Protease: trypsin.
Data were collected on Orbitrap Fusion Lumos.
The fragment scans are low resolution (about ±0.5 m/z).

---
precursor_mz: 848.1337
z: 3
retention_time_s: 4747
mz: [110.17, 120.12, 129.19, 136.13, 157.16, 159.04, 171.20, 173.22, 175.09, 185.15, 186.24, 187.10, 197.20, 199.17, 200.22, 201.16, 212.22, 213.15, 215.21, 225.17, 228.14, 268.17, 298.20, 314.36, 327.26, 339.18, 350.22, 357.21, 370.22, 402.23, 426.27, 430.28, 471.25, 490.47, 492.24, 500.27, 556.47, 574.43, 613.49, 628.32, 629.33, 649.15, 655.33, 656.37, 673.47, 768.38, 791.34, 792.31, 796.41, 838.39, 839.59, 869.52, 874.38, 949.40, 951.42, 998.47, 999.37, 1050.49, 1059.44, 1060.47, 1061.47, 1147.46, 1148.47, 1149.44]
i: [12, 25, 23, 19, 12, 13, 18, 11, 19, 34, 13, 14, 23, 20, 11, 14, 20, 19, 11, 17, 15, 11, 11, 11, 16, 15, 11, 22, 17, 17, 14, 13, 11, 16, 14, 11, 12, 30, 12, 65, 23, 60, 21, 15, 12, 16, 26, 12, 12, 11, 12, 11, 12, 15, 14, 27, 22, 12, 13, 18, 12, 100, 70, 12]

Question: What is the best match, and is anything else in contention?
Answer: KAGITLALTELNAVPTSAYPTPASR
Certainty: high, 99%

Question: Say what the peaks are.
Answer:
mz,ion
129.19,b3 2+
136.13,immonium Y
175.09,y1
370.22,b4
430.28,y4
471.25,b5
556.47,b11 2+
574.43,y11 2+
613.49,b12 2+
628.32,y6
629.33,y6 M+1
649.15,b13 2+
655.33,b7
768.38,b8
791.34,y7
792.31,y7 M+1
869.52,b9
949.40,y9
998.47,b10
999.37,b10 M+1
1050.49,y10
1147.46,y11
1148.47,y11 M+1

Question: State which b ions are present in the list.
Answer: b3, b4, b5, b7, b8, b9, b10, b11, b12 and b13.

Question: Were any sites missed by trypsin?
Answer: 1 altogether: after K1.

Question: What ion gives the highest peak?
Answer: Ion: y11. m/z: 1147.46. Corresponds to the last 11 residues (PTSAYPTPASR), charge 1+.

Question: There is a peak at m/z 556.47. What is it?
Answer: The m/z 556.47 peak is b11 2+, meaning the first 11 residues (KAGITLALTEL), charge 2+.